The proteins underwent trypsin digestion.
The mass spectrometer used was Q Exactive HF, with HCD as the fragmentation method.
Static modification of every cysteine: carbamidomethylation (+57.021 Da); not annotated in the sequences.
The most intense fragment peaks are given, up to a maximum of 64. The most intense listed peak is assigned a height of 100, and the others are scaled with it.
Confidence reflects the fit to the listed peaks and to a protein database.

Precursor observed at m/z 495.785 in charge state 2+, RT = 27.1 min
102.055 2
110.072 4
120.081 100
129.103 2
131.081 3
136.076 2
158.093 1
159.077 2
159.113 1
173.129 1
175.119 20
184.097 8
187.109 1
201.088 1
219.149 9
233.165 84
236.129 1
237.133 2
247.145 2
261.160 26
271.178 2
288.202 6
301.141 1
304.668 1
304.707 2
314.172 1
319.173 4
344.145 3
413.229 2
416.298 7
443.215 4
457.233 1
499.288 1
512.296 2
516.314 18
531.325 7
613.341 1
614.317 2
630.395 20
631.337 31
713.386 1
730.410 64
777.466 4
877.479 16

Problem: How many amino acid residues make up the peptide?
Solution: Peptide length = 7 residues.

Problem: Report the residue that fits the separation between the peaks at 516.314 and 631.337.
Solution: Subtraction gives 115.023, which matches the residue mass of aspartate (D) (115.027).

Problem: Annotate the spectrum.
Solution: 175.119 is y1 +R, 288.202 is y2 +I, 516.314 is y3 +K(succ), 631.337 is y4 +D, 730.410 is y5 +V, 877.479 is y6 +F, 261.160 is b2 +LF, 158.093 is y1-NH3, 271.178 is y2-NH3, 499.288 is y3-NH3, 614.317 is y4-NH3, 713.386 is y5-NH3, 233.165 is a2, 219.149 is internal FV-CO, 247.145 is internal FV, 344.145 is internal DK(succ), 443.215 is internal VDK(succ), 457.233 is internal DK(succ)I, 120.081 is immonium F

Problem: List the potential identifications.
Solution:
- LFVDK(succ)IR, near certain

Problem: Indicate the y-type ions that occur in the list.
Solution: y1, y2, y3, y4, y5 and y6.